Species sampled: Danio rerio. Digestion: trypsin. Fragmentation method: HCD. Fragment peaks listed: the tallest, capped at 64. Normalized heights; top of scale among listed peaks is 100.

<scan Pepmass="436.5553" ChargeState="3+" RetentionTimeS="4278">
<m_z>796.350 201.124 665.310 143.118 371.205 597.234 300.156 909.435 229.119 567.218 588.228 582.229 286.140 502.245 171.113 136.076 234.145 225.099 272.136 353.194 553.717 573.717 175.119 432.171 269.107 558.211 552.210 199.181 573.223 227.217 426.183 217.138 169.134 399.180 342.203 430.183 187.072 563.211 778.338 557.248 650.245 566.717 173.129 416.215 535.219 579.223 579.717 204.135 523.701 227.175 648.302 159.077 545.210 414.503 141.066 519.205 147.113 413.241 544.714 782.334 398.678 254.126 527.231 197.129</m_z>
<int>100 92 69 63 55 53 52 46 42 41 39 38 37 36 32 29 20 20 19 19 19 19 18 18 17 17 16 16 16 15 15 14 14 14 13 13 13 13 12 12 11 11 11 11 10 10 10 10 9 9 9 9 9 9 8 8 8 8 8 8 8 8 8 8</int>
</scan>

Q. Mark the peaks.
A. 796.35 y6+; 665.31 y5+; 143.12 a2+; 371.21 y3+; 300.16 internal ADL; 909.44 y7+; 286.14 b3+; 502.25 y4+; 171.11 b2+; 136.08 immonium Y; 234.15 y2+; 353.19 y3-H2O+; 432.17 internal YMH; 342.20 internal DLL; 563.21 internal MYMH; 778.34 y6-H2O+; 519.21 internal YMHS; 147.11 y1+; 413.24 internal ADLL; 398.68 y6++

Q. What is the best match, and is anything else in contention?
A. VADLLMYMHSK
ID confidence: secure
Lower-ranked matches: none